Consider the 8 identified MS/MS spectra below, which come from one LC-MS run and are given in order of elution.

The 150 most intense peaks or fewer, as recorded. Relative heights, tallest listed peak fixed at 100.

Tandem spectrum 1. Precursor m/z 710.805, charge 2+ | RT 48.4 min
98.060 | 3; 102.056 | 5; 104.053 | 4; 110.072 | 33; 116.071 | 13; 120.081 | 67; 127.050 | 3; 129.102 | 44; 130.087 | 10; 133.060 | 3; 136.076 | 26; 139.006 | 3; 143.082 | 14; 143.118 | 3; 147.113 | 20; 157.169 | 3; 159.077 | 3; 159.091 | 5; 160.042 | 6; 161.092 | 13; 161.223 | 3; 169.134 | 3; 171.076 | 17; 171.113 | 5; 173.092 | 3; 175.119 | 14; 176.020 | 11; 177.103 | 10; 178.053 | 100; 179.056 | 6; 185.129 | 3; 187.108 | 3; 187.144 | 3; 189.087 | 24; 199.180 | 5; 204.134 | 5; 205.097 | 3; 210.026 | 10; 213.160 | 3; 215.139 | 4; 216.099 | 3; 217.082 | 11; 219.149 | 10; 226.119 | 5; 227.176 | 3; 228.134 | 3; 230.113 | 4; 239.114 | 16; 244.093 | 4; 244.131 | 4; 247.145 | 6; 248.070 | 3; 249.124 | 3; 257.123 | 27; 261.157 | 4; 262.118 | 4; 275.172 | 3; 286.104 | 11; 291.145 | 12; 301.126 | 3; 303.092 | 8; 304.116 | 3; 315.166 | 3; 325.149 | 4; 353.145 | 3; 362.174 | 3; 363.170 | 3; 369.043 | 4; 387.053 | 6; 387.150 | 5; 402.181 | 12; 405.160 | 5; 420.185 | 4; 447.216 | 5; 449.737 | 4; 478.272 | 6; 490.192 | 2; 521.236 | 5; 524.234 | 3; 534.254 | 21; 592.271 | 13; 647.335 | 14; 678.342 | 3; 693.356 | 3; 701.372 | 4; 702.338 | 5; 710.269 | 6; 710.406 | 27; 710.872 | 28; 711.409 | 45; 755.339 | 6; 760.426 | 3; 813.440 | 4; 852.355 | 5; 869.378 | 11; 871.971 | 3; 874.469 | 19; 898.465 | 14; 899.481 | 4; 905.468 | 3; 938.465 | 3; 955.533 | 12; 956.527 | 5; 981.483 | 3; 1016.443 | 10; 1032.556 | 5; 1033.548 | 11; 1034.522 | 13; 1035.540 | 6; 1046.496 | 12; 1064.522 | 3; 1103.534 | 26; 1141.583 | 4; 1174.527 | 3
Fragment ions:
mz,ion
257.12,y2 +HT
420.19,y3 +Y
521.24,y4 +T
592.27,y5 +A
755.34,y6 +Y
869.38,y7 +N
1016.44,y8 +F
189.09,b2 +ST
304.12,b3 +D
405.16,b4 +T
102.06,y1-H2O
239.11,y2-H2O
402.18,y3-H2O
852.36,y7-NH3
171.08,b2-H2O
286.10,b3-H2O
387.15,b4-H2O
161.09,a2
110.07,imm(H)
120.08,imm(F)
136.08,imm(Y)
First choice: STDTFNYATYHT
Conf.: almost certain, 99%
Calculated monoisotopic mass: 1419.5943 Da; Share of listed intensity explained: 29%; Bond coverage: 9 of 11

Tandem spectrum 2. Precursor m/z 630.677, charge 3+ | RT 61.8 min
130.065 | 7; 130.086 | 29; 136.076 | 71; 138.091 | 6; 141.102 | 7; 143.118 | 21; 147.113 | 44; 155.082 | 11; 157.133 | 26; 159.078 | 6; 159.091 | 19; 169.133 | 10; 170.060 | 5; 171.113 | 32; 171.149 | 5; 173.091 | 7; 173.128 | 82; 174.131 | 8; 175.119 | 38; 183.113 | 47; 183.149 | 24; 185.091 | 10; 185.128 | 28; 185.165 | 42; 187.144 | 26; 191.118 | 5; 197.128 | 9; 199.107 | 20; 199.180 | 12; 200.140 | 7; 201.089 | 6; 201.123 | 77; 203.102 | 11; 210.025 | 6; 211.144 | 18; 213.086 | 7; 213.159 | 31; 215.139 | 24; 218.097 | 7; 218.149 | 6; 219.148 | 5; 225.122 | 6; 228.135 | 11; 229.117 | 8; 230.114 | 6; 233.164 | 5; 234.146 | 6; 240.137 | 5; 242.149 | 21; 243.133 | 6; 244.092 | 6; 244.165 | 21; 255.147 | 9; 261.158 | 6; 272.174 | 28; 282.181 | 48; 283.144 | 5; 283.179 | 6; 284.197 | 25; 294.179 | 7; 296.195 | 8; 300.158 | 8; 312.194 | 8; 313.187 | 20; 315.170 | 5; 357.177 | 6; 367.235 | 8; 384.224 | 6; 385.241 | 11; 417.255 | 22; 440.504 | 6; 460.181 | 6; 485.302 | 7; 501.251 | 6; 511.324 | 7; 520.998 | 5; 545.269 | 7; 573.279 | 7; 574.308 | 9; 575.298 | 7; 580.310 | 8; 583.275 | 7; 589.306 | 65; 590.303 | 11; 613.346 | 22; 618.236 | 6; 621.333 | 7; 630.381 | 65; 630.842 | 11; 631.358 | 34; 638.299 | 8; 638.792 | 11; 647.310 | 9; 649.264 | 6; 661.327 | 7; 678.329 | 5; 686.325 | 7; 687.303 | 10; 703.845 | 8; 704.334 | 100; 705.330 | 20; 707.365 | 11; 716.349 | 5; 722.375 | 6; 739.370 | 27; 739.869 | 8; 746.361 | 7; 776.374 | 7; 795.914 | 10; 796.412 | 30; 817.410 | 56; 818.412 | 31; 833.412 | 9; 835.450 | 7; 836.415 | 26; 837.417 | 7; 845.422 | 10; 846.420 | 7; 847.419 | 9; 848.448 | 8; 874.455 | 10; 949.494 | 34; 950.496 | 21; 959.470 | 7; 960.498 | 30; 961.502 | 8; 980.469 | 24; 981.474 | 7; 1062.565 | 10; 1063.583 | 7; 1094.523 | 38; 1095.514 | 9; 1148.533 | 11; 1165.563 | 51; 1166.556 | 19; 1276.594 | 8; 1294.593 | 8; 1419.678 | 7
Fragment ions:
mz,ion
175.12,y1 +R
417.26,y3 +NK
589.31,y5 +GD
704.33,y6 +N[+0.9840]
817.41,y7 +L
980.47,y8 +Y
1094.52,y9 +N
1165.56,y10 +A
583.28,y10++
647.31,y11++ +Q
703.85,y12++ +L
739.37,y13++ +A
795.91,y14++ +L
201.12,b2 +VT
686.33,y6-H2O
687.30,y6-NH3
1148.53,y10-NH3
1276.59,y11-NH3
638.30,y11-H2O++
638.79,y11-NH3++
183.11,b2-H2O
282.18,b3-H2O
173.13,a2
157.13,LA-CO internal
185.13,LA internal
185.17,VL-CO internal
213.16,VL internal
229.12,LN[+0.9840] internal
242.15,LQ internal
284.20,VLA internal
313.19,ALQ internal
384.22,ALQA internal
385.24,TVLA internal
136.08,imm(Y)
174.13,a2 M+1
739.87,y13++ M+1
818.41,y7 M+1
981.47,y8 M+1
1166.56,y10 M+1
First choice: VTVLALQANYLN[+0.9840]GDNKR
Conf.: almost certain, 99%
Calculated monoisotopic mass: 1889.0007 Da; Share of listed intensity explained: 49%; Bond coverage: 13 of 16

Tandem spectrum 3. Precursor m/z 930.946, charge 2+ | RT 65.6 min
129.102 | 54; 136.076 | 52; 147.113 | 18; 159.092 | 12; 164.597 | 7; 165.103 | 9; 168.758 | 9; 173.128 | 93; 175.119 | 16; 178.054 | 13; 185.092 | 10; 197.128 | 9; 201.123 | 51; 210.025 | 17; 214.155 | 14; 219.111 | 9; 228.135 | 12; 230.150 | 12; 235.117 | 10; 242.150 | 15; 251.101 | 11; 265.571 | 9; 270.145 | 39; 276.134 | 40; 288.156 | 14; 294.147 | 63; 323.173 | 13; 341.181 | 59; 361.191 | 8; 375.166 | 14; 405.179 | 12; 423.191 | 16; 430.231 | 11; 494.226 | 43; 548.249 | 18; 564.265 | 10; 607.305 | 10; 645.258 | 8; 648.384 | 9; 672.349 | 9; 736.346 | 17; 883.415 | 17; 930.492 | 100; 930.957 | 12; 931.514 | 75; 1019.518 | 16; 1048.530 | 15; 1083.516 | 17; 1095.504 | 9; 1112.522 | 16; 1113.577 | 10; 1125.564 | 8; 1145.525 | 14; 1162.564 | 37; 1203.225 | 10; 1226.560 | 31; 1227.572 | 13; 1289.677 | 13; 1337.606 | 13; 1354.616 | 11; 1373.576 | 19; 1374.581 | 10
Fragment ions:
mz,ion
147.11,y1 +K
294.15,y2 +M[+15.9949]
423.19,y3 +E
494.23,y4 +A
607.31,y5 +L
736.35,y6 +E
883.42,y7 +F
1112.52,y9 +TQ
1226.56,y10 +N
1354.62,y11 +Q
201.12,b2 +SI
288.16,b3 +S
129.10,y1-H2O
230.15,y2-CH4SO
276.13,y2-H2O
405.18,y3-H2O
672.35,y6-CH4SO
1048.53,y9-CH4SO
1095.50,y9-NH3
548.25,y9-NH3++
1162.56,y10-CH4SO
1337.61,y11-NH3
270.15,b3-H2O
341.18,b4-H2O
173.13,a2
219.11,AF internal
1227.57,y10 M+1
First choice: SISAFQNTQFELAEM[+15.9949]K with an M+1 precursor
Conf.: almost certain, 99%
Calculated monoisotopic mass: 1858.8771 Da; Share of listed intensity explained: 55%; Bond coverage: 12 of 15

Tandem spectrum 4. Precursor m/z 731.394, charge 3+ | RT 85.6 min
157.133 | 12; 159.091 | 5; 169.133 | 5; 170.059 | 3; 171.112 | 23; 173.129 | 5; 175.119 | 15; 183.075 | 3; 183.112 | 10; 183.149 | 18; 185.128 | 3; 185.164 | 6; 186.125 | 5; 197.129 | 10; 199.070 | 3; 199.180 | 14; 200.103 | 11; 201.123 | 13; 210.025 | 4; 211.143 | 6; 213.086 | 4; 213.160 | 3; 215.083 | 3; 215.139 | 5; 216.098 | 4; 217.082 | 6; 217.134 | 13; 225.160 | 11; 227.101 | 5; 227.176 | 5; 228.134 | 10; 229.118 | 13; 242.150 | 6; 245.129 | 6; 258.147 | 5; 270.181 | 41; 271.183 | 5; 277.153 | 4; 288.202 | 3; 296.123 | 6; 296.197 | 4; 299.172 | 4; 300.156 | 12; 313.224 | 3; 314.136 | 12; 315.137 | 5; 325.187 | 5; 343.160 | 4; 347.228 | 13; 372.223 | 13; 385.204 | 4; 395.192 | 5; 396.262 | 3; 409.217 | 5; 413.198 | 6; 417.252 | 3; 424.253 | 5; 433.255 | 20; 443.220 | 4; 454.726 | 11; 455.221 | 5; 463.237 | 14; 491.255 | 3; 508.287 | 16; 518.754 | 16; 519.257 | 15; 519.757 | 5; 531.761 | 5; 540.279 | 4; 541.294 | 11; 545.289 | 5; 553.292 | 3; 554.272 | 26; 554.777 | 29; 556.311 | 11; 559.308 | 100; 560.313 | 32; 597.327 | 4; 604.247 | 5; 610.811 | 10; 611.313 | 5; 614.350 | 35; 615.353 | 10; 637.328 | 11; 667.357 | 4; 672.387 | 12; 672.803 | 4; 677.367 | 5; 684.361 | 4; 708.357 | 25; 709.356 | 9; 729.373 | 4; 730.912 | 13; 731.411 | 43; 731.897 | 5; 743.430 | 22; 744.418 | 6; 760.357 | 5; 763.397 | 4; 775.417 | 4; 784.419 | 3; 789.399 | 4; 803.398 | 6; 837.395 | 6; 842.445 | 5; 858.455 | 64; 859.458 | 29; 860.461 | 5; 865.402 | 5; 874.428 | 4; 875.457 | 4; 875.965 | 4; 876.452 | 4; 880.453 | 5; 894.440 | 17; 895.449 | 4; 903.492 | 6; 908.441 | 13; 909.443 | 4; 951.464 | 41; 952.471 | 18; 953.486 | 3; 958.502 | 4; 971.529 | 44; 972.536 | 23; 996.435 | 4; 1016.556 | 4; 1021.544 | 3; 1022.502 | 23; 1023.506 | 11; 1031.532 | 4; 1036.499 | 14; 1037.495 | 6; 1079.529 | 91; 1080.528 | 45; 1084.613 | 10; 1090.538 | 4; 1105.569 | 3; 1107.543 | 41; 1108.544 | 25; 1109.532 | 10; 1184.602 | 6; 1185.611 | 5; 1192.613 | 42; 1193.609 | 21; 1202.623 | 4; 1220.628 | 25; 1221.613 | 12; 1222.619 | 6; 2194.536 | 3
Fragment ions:
mz,ion
559.31,y5
672.39,y6 +I
743.43,y7 +A
372.22,y7++
858.46,y8 +D
971.53,y9 +I
1084.61,y10 +L
277.15,b2 +LY
433.26,b3 +R
217.13,b3++
677.37,b5 +PF
837.40,b6 +C[+57.0215]
908.44,b7 +A
454.73,b7++
1036.50,b8 +Q
518.75,b8++
1107.54,b9 +A
554.27,b9++
1220.63,b10 +L
610.81,b10++
667.36,b11++ +I
541.29,y5-H2O
1202.62,b10-H2O
880.45,a7
296.12,PES-H2O internal
300.16,IDA internal
314.14,PES internal
315.14,PES internal M+1
519.26,b8++ M+1
519.76,b8++ M+2
554.78,b9++ M+1
560.31,y5 M+1
611.31,b10++ M+1
859.46,y8 M+1
860.46,y8 M+2
909.44,b7 M+1
972.54,y9 M+1
1037.50,b8 M+1
1108.54,b9 M+1
First choice: LYRPFC[+57.0215]AQALIDAIPESVK with an M+1 precursor
Conf.: almost certain, 99%
Calculated monoisotopic mass: 2190.1507 Da; Share of listed intensity explained: 40%; Bond coverage: 12 of 18

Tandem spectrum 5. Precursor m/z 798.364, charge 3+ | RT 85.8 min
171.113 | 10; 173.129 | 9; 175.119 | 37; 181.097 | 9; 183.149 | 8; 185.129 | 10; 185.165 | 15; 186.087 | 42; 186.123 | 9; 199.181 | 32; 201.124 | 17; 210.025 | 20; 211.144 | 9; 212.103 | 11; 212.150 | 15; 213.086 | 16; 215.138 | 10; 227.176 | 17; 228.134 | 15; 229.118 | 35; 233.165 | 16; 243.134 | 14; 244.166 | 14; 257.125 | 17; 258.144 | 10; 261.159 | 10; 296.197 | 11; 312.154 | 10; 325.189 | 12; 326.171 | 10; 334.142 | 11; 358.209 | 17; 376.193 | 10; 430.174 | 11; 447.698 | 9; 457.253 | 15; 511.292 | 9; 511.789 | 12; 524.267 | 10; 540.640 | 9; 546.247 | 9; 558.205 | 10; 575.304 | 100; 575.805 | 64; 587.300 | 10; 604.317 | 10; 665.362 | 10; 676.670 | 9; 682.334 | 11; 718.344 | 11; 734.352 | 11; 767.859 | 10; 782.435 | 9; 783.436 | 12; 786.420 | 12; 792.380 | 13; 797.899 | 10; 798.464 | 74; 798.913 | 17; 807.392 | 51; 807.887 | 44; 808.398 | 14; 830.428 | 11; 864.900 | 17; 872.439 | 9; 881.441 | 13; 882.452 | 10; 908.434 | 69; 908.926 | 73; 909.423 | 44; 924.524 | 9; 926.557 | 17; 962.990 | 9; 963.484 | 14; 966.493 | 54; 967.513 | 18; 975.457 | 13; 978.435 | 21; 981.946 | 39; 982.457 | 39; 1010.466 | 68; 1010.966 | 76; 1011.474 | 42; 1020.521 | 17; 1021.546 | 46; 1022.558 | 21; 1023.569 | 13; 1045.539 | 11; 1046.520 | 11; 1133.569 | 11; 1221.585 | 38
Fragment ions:
mz,ion
175.12,y1 +R
830.43,y8
575.30,y10++ +YR
807.39,y14++
864.90,y15++ +D
908.43,y16++ +S
981.95,y17++ +F
1010.47,y18++ +G
430.17,b4
258.14,LSG internal
334.14,DFA internal
575.81,y10++ M+1
807.89,y14++ M+1
1010.97,y18++ M+1
1011.47,y18++ M+2
First choice: ADWGFSDFAMDYRPTLSGAER with an M+1 precursor
Conf.: highly likely, 90%
Calculated monoisotopic mass: 2391.0590 Da; Share of listed intensity explained: 34%; Bond coverage: 8 of 20

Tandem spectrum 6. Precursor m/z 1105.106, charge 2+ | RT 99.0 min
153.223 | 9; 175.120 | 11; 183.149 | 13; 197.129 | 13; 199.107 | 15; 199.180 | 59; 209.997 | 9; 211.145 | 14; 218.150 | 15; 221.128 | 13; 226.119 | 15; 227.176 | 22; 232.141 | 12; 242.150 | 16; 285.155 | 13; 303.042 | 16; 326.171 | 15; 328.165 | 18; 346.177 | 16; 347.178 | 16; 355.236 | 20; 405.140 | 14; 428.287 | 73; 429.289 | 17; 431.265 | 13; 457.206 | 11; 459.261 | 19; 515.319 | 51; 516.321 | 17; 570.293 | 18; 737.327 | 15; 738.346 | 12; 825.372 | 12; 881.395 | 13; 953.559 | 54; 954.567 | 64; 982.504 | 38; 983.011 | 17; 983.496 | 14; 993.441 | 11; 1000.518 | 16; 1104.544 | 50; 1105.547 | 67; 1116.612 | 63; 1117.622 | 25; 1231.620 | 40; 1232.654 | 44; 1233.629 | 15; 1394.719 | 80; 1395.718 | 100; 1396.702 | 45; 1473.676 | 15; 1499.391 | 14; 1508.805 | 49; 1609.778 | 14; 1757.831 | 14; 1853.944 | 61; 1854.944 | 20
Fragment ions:
mz,ion
218.15,y2 +AK
428.29,y4 +PL
515.32,y5 +S
953.56,y9
1394.72,y12 +YDY
227.18,b2 +LI
355.24,b3 +Q
982.50,y17-NH3++
199.18,a2
326.17,PVE internal
328.17,PTF-H2O internal
346.18,PTF internal
459.26,PTFI internal
429.29,y4 M+1
516.32,y5 M+1
954.57,y9 M+1
983.01,y17-NH3++ M+1
1395.72,y12 M+1
First choice: LIQPTFIYDYPVEISPLAK with an M+2 precursor
Conf.: highly likely, 90%
Calculated monoisotopic mass: 2206.1926 Da; Share of listed intensity explained: 44%; Bond coverage: 7 of 18

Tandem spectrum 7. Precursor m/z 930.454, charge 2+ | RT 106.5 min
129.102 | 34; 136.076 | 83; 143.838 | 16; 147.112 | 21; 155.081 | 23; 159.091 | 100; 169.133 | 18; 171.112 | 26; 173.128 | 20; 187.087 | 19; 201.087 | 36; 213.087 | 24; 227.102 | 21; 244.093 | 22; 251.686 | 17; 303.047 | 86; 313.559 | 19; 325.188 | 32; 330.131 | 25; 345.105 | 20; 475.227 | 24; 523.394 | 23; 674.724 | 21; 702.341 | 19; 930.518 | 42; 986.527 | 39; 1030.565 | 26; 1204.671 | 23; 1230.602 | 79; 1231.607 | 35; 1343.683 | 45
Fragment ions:
mz,ion
147.11,y1 +K
986.53,y8
1230.60,y10 +DE
1343.68,y11 +L
201.09,b2 +EA
330.13,b3 +E
129.10,y1-H2O
136.08,imm(Y)
159.09,imm(W)
1231.61,y10 M+1
First choice: EAEWLDEYTLFMALK with an M+1 precursor
Conf.: highly likely, 90%
Calculated monoisotopic mass: 1857.8859 Da; Share of listed intensity explained: 48%; Bond coverage: 6 of 14

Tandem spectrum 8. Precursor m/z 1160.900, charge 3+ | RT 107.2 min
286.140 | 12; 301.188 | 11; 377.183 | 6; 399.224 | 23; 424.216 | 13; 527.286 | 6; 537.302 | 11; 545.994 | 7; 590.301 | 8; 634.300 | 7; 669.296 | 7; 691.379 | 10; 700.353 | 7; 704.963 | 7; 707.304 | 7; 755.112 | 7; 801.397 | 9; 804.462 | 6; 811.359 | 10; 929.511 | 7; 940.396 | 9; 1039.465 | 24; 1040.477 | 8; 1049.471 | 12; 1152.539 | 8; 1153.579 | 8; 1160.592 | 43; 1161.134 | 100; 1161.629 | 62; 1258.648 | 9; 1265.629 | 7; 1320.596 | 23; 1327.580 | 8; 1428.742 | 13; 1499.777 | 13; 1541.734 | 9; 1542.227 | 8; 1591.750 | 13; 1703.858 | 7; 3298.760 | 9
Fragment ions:
mz,ion
669.30,y5
811.36,y7 +AA
940.40,y8 +E
1039.47,y9 +V
1152.54,y10 +I
1265.63,y11 +L
286.14,b3 +VDA
399.22,b4 +I
537.30,b6-H2O
1040.48,y9 M+1
First choice: VDAIVGAITPGLKEDLC[+57.0215]ADC[+57.0215]DLIVEAAFEDMK with an M+2 precursor
Conf.: highly likely, 90%
Calculated monoisotopic mass: 3477.6717 Da; Share of listed intensity explained: 21%; Bond coverage: 8 of 31

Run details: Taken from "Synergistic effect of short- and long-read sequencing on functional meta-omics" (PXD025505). The sample: organism: human gut metagenome; material: feces; clinical group: healthy; extract: protein fraction from sequential DNA/RNA/protein extraction, in-gel tryptic digest. The peptides result from digestion with trypsin. What were the spectra measured on? Q Exactive HF.